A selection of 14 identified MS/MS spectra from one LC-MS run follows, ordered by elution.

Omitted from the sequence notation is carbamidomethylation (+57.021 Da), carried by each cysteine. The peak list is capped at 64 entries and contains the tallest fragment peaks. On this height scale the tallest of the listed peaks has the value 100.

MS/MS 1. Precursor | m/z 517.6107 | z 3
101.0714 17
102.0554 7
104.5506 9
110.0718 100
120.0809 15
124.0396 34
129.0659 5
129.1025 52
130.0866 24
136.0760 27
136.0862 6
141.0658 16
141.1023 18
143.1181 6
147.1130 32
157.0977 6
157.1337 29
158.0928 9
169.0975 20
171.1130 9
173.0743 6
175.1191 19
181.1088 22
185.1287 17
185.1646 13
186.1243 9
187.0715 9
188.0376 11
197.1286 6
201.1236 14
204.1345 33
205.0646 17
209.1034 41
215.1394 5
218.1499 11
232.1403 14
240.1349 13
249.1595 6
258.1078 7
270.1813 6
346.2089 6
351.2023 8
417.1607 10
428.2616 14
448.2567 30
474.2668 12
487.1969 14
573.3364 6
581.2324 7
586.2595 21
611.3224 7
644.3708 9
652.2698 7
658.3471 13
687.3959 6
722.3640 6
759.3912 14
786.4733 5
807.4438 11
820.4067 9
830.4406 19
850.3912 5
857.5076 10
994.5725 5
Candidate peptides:
1. LADEQHAVVLEQAK	99%
Theoretical neutral mass: 1549.8100 Da; Bond coverage: 7 of 13; Measured neutral mass: 1549.810 Da
Peak identities:
101.0714 → immonium Q
102.0554 → immonium E
110.0718 → immonium H
129.1025 → y1-H2O
130.0866 → y1-NH3
147.1130 → y1
157.1337 → a2
185.1287 → b2
201.1236 → y2-NH3
218.1499 → y2
270.1813 → AVV internal
346.2089 → y3
786.4733 → y7
857.5076 → y8
994.5725 → y9

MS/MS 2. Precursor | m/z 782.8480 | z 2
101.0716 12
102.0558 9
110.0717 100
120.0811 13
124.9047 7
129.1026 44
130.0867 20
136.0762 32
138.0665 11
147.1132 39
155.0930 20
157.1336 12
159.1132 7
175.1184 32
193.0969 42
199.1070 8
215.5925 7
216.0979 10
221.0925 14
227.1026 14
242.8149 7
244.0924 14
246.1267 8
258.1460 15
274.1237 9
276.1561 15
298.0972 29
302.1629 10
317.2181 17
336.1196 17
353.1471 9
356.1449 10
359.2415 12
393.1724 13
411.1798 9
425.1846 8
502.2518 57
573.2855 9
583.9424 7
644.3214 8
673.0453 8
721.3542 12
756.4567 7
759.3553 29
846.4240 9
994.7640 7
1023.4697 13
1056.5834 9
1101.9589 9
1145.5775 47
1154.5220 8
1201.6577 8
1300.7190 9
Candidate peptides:
1. HCLMSQSGTMDGIK	90%
Theoretical neutral mass: 1563.6844 Da; Bond coverage: 6 of 13; Measured neutral mass: 1563.681 Da
Peak identities:
101.0716 → immonium Q
110.0717 → immonium H
129.1026 → y1-H2O
130.0867 → y1-NH3
147.1132 → y1
298.0972 → b2
317.2181 → y3
393.1724 → b3-H2O
411.1798 → b3
721.3542 → y7
1023.4697 → y10
1154.5220 → y11

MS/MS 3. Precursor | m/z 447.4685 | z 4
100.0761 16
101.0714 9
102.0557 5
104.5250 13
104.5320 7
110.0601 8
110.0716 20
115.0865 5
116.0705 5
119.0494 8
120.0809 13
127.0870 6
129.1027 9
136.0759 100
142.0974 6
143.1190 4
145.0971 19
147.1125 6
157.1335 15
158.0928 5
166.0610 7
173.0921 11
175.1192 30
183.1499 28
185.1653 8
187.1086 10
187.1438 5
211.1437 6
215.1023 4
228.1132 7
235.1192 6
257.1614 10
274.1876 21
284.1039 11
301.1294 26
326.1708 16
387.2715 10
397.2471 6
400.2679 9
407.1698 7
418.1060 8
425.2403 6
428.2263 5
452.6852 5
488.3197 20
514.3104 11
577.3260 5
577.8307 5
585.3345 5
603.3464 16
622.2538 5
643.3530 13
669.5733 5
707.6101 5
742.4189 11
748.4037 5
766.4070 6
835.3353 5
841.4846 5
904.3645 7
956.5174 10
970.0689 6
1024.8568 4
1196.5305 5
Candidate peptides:
1. YHPHGDQSVYDTIVR	99%
Theoretical neutral mass: 1785.8434 Da; Bond coverage: 7 of 14; Measured neutral mass: 1785.845 Da
Peak identities:
101.0714 → immonium Q
110.0716 → immonium H
136.0759 → immonium Y
158.0928 → y1-NH3
175.1192 → y1
187.1086 → SV internal
235.1192 → HP internal
257.1614 → y2-NH3
274.1876 → y2
301.1294 → b2
387.2715 → y3
407.1698 → PHGD internal
452.6852 → b8-H2O²⁺
488.3197 → y4
585.3345 → y5-H2O
603.3464 → y5
622.2538 → PHGDQS internal
748.4037 → y6-H2O
766.4070 → y6
904.3645 → b8-H2O
Further peaks fit a co-eluting peptide: ATPIDVVENPRK/3 at m/z 446.92, with y1 147.1125, b2 173.0921, y3 400.2679, y4 514.3104, y5 643.3530, y6 742.4189, y7 841.4846, y8 956.5174

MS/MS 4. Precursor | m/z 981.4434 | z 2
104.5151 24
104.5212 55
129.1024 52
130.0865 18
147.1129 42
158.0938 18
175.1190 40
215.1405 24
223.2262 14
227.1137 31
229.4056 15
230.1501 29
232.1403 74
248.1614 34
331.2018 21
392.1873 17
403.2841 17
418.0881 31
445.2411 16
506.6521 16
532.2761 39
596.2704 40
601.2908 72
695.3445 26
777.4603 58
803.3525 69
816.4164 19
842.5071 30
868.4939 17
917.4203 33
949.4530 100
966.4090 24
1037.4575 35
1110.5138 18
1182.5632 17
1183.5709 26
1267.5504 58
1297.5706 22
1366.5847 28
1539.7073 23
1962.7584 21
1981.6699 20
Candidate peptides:
1. SRIEDSDYATEVSNM(+15.99)TK	99%
Theoretical neutral mass: 1960.8684 Da; Bond coverage: 8 of 16; Measured neutral mass: 1960.872 Da
Peak identities:
129.1024 → y1-H2O
130.0865 → y1-NH3
147.1129 → y1
227.1137 → b2-NH3
230.1501 → y2-H2O
248.1614 → y2
445.2411 → y4-CH4SO
532.2761 → y5-CH4SO
596.2704 → y5
601.2908 → b5
695.3445 → y6
803.3525 → b7
966.4090 → b8
1037.4575 → b9
1267.5504 → b11

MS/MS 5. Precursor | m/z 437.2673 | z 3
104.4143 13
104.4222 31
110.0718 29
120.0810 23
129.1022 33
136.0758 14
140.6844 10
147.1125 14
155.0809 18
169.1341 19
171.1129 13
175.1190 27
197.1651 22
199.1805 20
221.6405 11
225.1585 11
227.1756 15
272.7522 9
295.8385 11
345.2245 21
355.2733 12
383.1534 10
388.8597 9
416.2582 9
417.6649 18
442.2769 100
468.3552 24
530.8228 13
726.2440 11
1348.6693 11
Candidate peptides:
1. KLILPTSDPGLR	90%
Theoretical neutral mass: 1308.7765 Da; Bond coverage: 5 of 11; Measured neutral mass: 1308.780 Da
Peak identities:
169.1341 → b3-H2O²⁺
175.1190 → y1
221.6405 → y4²⁺
225.1585 → b2-NH3
345.2245 → y3
355.2733 → b3
442.2769 → y4
468.3552 → b4

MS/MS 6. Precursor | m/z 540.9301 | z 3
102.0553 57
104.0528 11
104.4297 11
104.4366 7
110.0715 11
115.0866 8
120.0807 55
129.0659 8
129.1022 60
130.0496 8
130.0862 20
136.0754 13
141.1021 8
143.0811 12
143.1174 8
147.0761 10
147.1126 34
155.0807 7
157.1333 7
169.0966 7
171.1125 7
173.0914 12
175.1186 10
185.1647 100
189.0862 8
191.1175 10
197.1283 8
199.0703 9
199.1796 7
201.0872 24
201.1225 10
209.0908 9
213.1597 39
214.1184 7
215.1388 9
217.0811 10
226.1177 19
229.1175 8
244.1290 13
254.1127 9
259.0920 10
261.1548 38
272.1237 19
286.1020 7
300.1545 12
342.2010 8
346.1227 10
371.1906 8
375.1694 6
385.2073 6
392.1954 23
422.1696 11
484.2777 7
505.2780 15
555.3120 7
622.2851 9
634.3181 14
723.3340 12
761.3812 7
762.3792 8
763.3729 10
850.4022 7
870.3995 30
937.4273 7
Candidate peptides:
1. LVEAAAESSEELMNK	99%
Theoretical neutral mass: 1619.7713 Da; Bond coverage: 12 of 14; Measured neutral mass: 1619.768 Da
Peak identities:
102.0553 → immonium E
104.0528 → immonium M
129.1022 → y1-H2O
130.0862 → y1-NH3
147.1126 → y1
185.1647 → a2
213.1597 → b2
214.1184 → AAA internal
244.1290 → y2-NH3
254.1127 → EAA-H2O internal
261.1548 → y2
272.1237 → EAA internal
300.1545 → VEA internal
342.2010 → b3
346.1227 → SEE internal
371.1906 → VEAA internal
375.1694 → y3-NH3
392.1954 → y3
484.2777 → b5
505.2780 → y4
555.3120 → b6
634.3181 → y5
763.3729 → y6
850.4022 → y7
937.4273 → y8

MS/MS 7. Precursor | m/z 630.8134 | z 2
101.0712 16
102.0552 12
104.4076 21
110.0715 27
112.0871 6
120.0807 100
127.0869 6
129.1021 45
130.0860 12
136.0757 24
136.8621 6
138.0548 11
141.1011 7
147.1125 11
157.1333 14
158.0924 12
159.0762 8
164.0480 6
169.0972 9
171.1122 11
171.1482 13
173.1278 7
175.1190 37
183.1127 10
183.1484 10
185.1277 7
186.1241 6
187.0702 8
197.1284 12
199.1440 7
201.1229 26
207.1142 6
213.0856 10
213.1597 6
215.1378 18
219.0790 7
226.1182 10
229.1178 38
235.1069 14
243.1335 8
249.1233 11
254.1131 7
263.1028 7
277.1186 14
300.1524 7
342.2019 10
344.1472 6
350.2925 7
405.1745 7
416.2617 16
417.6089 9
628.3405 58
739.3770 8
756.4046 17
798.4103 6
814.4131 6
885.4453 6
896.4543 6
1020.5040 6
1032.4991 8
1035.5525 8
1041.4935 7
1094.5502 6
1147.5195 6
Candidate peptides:
1. LDFEQPDLQR	99%
Theoretical neutral mass: 1259.6146 Da; Bond coverage: 7 of 9; Measured neutral mass: 1259.612 Da
Peak identities:
101.0712 → immonium Q
102.0552 → immonium E
112.0871 → immonium R-NH3
120.0807 → immonium F
158.0924 → y1-NH3
175.1190 → y1
201.1229 → a2
229.1178 → b2
405.1745 → FEQ internal
416.2617 → y3
628.3405 → y5
739.3770 → y6-NH3
756.4046 → y6
885.4453 → y7
1032.4991 → y8
1147.5195 → y9

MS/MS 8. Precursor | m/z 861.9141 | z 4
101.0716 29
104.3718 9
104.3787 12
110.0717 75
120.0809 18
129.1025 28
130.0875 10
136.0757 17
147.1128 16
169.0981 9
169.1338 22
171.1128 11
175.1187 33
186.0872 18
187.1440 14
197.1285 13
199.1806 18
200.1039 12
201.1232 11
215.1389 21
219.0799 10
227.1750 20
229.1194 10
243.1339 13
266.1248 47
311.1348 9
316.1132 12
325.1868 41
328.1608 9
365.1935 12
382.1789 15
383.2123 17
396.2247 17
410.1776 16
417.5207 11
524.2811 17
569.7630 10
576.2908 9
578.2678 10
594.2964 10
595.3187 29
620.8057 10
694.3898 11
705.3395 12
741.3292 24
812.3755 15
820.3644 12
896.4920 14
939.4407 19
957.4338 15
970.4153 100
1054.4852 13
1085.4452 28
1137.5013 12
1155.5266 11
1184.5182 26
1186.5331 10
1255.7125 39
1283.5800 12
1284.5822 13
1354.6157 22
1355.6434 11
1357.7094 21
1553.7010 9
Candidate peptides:
1. GAHGATVM(+15.99)AGGQTIEVAPVQAQAVVDPTGCGDAHR	90%
Theoretical neutral mass: 3443.6310 Da; Bond coverage: 15 of 34; Measured neutral mass: 3443.627 Da
Peak identities:
101.0716 → a2
110.0717 → immonium H
169.0981 → AP internal
169.1338 → PV-CO internal
171.1128 → VA internal
175.1187 → y1
186.0872 → GQ internal
187.1440 → TI-CO internal
197.1285 → PV internal
200.1039 → QA internal
201.1232 → TV internal
215.1389 → TI internal
219.0799 → M(+15.99)A internal
229.1194 → EV internal
243.1339 → IE internal
266.1248 → b3
325.1868 → PVQ internal
328.1608 → QAQ internal
383.2123 → y3
396.2247 → APVQ internal
524.2811 → PVQAQ internal
576.2908 → b7-H2O
578.2678 → b13²⁺
594.2964 → b7
595.3187 → PVQAQA internal
741.3292 → b8
812.3755 → b9
939.4407 → y18²⁺
970.4153 → y9
1054.4852 → b12
1085.4452 → y10
1137.5013 → b13-H2O
1155.5266 → b13
1184.5182 → y11
1283.5800 → y12
1284.5822 → y12 M+1
1354.6157 → y13
1553.7010 → y15

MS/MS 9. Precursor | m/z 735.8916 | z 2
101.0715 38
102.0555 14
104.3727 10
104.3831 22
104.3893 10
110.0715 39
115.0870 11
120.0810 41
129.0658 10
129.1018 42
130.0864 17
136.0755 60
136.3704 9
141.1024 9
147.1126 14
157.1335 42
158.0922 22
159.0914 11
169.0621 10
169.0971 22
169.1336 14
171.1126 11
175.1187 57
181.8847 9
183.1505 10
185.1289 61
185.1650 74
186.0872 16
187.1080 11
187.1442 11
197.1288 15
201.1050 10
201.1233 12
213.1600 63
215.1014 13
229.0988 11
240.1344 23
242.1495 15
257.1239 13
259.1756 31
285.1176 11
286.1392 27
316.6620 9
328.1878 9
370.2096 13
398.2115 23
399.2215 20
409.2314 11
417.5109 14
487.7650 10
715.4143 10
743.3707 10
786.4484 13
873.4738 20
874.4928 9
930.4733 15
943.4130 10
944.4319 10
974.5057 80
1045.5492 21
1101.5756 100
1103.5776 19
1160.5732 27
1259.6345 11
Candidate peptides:
1. LAGQPMSALLQGER	99%
Theoretical neutral mass: 1469.7660 Da; Bond coverage: 7 of 13; Measured neutral mass: 1469.769 Da
Peak identities:
101.0715 → immonium Q
102.0555 → immonium E
157.1335 → a2
158.0922 → y1-NH3
175.1187 → y1
185.1289 → b2
242.1495 → b3
257.1239 → AGQ internal
370.2096 → b4
715.4143 → y6
786.4484 → y7
873.4738 → y8
1101.5756 → y10

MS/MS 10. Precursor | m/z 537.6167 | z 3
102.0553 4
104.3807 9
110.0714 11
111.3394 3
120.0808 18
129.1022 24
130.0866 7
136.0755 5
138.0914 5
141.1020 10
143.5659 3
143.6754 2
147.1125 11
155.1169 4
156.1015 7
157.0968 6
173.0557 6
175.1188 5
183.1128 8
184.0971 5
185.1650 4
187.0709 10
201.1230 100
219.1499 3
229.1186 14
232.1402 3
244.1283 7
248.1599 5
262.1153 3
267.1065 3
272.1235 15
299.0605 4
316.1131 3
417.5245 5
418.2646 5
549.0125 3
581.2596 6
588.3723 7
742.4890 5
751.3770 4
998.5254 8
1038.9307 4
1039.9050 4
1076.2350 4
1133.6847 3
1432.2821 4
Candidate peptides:
1. DLDGVISGEHGIGLTK	90%
Theoretical neutral mass: 1609.8312 Da; Bond coverage: 6 of 15; Measured neutral mass: 1609.828 Da
Peak identities:
102.0553 → immonium E
110.0714 → immonium H
129.1022 → y1-H2O
130.0866 → y1-NH3
147.1125 → y1
157.0968 → GV internal
173.0557 → DG internal
187.0709 → GE internal
201.1230 → a2
229.1186 → b2
248.1599 → y2
267.1065 → EH internal
272.1235 → DGV internal
418.2646 → y4
588.3723 → y6
998.5254 → y10

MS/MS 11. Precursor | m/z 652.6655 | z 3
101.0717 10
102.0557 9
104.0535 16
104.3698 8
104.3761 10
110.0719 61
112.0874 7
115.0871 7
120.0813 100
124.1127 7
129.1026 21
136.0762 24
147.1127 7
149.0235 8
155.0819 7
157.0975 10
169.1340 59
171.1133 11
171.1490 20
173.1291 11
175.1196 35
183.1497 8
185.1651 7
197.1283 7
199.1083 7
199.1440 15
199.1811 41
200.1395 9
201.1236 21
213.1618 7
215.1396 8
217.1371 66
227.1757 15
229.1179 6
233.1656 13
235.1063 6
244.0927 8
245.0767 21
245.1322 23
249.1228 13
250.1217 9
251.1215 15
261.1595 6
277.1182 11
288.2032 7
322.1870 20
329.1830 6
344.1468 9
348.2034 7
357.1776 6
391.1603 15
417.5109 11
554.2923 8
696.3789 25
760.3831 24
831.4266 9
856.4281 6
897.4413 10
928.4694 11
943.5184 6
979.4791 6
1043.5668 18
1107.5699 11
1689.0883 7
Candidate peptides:
1. IMFENLTPLHPNQVM(+15.99)R	90%
Theoretical neutral mass: 1954.9757 Da; Bond coverage: 5 of 15; Measured neutral mass: 1954.975 Da
Peak identities:
101.0717 → immonium Q
102.0557 → immonium E
104.0535 → immonium M
110.0719 → immonium H
112.0874 → immonium R-NH3
120.0813 → immonium F
175.1196 → y1
217.1371 → a2
245.1322 → b2
329.1830 → NLT internal
348.2034 → PLH internal
357.1776 → ENL internal
391.1603 → FEN internal
554.2923 → y9²⁺
696.3789 → y6-CH4SO
760.3831 → y6
856.4281 → y14²⁺
897.4413 → y7
928.4694 → b8-H2O
1107.5699 → y9

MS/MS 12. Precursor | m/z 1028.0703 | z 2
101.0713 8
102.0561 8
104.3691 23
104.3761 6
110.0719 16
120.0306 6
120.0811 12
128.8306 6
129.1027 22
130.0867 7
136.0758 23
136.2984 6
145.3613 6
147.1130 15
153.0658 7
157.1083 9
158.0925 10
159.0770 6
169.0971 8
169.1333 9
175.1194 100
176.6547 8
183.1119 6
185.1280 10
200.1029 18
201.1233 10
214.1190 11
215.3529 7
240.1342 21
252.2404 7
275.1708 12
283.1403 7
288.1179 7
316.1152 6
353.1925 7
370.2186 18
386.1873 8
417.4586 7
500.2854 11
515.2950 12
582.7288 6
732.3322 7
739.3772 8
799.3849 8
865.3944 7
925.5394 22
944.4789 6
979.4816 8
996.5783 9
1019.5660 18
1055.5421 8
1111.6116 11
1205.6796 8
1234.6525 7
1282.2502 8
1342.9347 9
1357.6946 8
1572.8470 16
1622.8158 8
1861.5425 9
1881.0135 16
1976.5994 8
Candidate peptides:
1. VNRLPLGAAALAGTSYPIDR	90%
Theoretical neutral mass: 2054.1273 Da; Bond coverage: 7 of 19; Measured neutral mass: 2054.126 Da
Peak identities:
136.0758 → immonium Y
157.1083 → y1-H2O
158.0925 → y1-NH3
175.1194 → y1
200.1029 → GAA internal
214.1190 → b2
353.1925 → b3-NH3
370.2186 → b3
500.2854 → y4
979.4816 → y9
1019.5660 → prec-NH3²⁺
1234.6525 → y12
1572.8470 → y16
1881.0135 → b19

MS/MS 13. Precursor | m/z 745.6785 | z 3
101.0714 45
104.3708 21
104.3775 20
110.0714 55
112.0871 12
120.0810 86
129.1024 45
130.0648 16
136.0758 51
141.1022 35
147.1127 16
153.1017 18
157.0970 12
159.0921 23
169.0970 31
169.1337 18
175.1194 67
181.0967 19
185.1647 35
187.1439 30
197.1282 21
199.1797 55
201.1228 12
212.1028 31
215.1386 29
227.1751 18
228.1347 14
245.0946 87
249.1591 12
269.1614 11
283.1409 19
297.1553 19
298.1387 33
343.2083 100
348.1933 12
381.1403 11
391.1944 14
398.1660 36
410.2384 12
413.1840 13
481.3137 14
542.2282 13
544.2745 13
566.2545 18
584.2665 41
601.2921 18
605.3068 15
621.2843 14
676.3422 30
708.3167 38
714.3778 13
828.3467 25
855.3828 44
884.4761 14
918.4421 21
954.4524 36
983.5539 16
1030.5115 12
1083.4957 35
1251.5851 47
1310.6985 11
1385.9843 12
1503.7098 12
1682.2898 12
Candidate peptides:
1. GVPNADSVPM(+15.99)PAEVFSTESER	90%
Theoretical neutral mass: 2234.0161 Da; Bond coverage: 9 of 20; Measured neutral mass: 2234.014 Da
Peak identities:
112.0871 → immonium R-NH3
120.0810 → immonium F
129.1024 → a2
157.0970 → b2
175.1194 → y1
283.1409 → PNA internal
298.1387 → PAE internal
391.1944 → y3
398.1660 → PNAD internal
413.1840 → PM(+15.99)PA internal
542.2282 → PM(+15.99)PAE internal
544.2745 → PAEVF internal
584.2665 → PNADSV internal
621.2843 → y5
708.3167 → y6
855.3828 → y7
954.4524 → y8
1083.4957 → y9
1251.5851 → y11

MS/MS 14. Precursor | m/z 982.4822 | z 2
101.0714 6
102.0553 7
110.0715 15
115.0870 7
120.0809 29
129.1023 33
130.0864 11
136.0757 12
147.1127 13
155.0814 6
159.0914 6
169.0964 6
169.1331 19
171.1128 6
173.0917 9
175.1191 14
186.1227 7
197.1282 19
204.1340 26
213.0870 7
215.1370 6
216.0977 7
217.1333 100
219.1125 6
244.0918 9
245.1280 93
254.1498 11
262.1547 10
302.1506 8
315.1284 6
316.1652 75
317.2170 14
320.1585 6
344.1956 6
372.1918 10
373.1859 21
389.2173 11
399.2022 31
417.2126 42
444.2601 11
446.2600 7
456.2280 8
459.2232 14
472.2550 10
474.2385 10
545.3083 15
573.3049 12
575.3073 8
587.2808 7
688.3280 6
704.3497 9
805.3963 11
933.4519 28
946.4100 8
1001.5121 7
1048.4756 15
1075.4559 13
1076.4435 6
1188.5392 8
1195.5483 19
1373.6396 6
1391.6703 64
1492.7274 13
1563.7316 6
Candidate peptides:
1. GVPFATPVFDGATEEEIGK	99%
Theoretical neutral mass: 1962.9575 Da; Bond coverage: 14 of 18; Measured neutral mass: 1962.950 Da
Peak identities:
102.0553 → immonium E
120.0809 → immonium F
129.1023 → a2
130.0864 → y1-NH3
147.1127 → y1
186.1227 → y2-H2O
204.1340 → y2
244.0918 → DGA internal
254.1498 → b3
302.1506 → FAT-H2O internal
316.1652 → PFA internal
317.2170 → y3
320.1585 → FAT internal
344.1956 → VPF internal
417.2126 → PFAT internal
444.2601 → a5
446.2600 → y4
459.2232 → PVFD internal
472.2550 → b5
545.3083 → a6
573.3049 → b6
575.3073 → y5
587.2808 → PVFDGA internal
704.3497 → y6
805.3963 → y7
933.4519 → y9
1048.4756 → y10
1195.5483 → y11
1373.6396 → y13-H2O
1391.6703 → y13
1492.7274 → y14
1563.7316 → y15

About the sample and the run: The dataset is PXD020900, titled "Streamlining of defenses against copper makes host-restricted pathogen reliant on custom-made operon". The biological material was derived from Bordetella bronchiseptica. The study examines how Bordetella species cope with copper excess. Bacteria grown in Stainer-Scholte medium with or without 2 mM CuSO4 were analysed by shotgun proteomics of soluble and insoluble fractions to find copper-induced proteins. The sample: material: cells; medium: Stainer-Scholte medium. Cleavage enzyme: trypsin. Instrument | Q Exactive.